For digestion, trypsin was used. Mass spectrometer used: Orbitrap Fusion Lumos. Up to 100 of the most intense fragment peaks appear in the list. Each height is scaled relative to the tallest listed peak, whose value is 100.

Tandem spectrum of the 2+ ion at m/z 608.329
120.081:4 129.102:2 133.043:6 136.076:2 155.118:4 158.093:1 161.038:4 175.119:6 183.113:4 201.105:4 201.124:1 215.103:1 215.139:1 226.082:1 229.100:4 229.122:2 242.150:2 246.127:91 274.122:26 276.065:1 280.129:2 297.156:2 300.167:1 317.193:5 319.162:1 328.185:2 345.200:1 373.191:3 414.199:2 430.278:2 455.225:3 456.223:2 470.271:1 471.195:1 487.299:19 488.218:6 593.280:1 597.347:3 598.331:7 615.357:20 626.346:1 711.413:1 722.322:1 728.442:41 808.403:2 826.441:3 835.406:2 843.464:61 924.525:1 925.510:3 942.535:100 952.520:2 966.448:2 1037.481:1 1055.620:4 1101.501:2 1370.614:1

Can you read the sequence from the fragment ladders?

A neutral mass of 1214.643 Da follows from the precursor at m/z 608.329 with charge 2+.

y ions in order from the C-terminus, measured from water plus a proton (19.018):
y1 175.119: +156.101 = R
y3 317.193: +142.074 = possibly A + A
y4 430.278: +113.085 = L/I
y5 487.299: +57.021 = G
y6 615.357: +128.058 = Q
y7 728.442: +113.085 = L/I
y8 843.464: +115.022 = D
y9 942.535: +99.071 = V
y10 1055.620: +113.085 = L/I
Gap between the last y ion and the whole peptide (MH+): 160.03 = C(+57.02)

The b-ion series, read from the N-terminus, with a start of 1.007 (one proton):
b2 274.122: +273.115 = a gap (could be C(+57.02) + L/I, or S + W, in either order)
b3 373.191: +99.069 = V
b4 488.218: +115.027 = D

Together the steps give C(+57.02)LVDLQGL[142.074]R, with each open stretch written as its mass. L is written for L/I.

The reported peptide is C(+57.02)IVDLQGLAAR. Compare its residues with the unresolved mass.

Gap 142.074 -> AA (142.074)
Calculated mass 1214.644 Da; observed 1214.643 Da.

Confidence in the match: near certain
Ion assignments: 133.043 a1; 158.093 y1-NH3; 175.119 y1; 215.103 int VD; 242.150 int LQ; 246.127 a2; 274.122 b2; 300.167 y3-NH3; 317.193 y3; 328.185 int IVD; 345.200 a3; 373.191 b3; 414.199 int DLQG; 430.278 y4; 470.271 y5-NH3; 487.299 y5; 488.218 b4; 598.331 y6-NH3; 615.357 y6; 711.413 y7-NH3; 728.442 y7; 826.441 y8-NH3; 843.464 y8; 924.525 y9-H2O; 925.510 y9-NH3; 942.535 y9; 1055.620 y10